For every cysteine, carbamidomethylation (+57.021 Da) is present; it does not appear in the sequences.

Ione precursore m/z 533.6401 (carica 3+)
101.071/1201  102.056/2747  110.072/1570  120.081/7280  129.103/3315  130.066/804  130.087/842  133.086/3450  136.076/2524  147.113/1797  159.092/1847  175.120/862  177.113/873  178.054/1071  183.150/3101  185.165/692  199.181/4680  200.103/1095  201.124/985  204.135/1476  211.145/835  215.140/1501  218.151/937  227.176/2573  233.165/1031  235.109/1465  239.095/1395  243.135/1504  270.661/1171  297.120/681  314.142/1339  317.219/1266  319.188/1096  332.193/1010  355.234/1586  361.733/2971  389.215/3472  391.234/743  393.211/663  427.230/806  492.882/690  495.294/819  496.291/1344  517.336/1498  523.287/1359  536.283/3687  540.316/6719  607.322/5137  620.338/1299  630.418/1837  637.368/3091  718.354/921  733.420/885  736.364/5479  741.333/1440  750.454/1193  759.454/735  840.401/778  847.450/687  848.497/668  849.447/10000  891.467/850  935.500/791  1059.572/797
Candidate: IIQANPLLEAFGNAK
Chance of being right: 45%
Close rivals: LLQANPILEAFGNAK (prob. 45%)
Precursor neutral mass: 1597.898 Da
Fragment ions, taking the likeliest candidate: 101.071: immonium Q; 102.056: immonium E; 120.081: immonium F; 129.103: y1-H2O; 130.087: y1-NH3; 147.113: y1; 183.150: int PL-CO; 199.181: a2; 200.103: int QA; 201.124: y2-NH3; 211.145: int PL; 215.140: int LE-CO; 218.151: y2; 227.176: b2; 243.135: int LE; 332.193: y3; 355.234: b3; 389.215: y4; 427.230: int IQAN; 523.287: b5-NH3; 536.283: y5; 540.316: b5; 607.322: y6; 620.338: b6-NH3; 637.368: b6; 718.354: y7-H2O; 733.420: b7-NH3; 736.364: y7; 750.454: b7; 849.447: y8

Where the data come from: Biological source: Homo sapiens. Fragmentation technique: HCD.